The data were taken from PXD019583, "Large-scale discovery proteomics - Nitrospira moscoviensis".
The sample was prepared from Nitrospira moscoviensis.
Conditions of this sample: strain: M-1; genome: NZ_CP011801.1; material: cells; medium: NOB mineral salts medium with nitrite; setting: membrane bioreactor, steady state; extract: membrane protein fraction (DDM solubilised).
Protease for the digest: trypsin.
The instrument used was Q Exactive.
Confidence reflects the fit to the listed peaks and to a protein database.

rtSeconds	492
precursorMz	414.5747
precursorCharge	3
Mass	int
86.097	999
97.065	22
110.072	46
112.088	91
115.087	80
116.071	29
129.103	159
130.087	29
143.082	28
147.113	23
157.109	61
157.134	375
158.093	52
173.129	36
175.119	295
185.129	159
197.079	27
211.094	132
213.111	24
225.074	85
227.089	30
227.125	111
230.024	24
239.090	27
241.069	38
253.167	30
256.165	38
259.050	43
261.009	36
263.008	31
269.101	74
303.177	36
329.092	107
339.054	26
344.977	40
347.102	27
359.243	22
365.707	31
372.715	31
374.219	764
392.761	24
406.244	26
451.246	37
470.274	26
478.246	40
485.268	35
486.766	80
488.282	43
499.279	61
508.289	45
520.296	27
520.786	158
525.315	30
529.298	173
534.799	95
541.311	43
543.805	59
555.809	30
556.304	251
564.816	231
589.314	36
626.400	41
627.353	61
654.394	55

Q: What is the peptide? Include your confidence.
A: LAALERERQR (confident, 99%)

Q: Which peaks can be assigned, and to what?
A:
86.097 → imm. L/I
112.088 → imm. R-NH3
115.087 → int AA-CO
143.082 → int AA
157.109 → y(1)-H2O+
157.134 → a(2)+
158.093 → y(1)-NH3+
175.119 → y(1)+
185.129 → b(2)+
256.165 → b(3)+
303.177 → y(2)+
372.715 → y(5)++
470.274 → b(8)++
485.268 → y(7)-NH3++
520.296 → y(8)-H2O++
520.786 → y(8)-NH3++
529.298 → y(8)++
555.809 → y(9)-H2O++
556.304 → y(9)-NH3++
564.816 → y(9)++
626.400 → a(6)+
654.394 → b(6)+

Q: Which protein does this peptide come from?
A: Putative Outer membrane protein, OmpA/MotB family (NITMOv2_0198, A0A0K2G6R5), residues 54 to 63.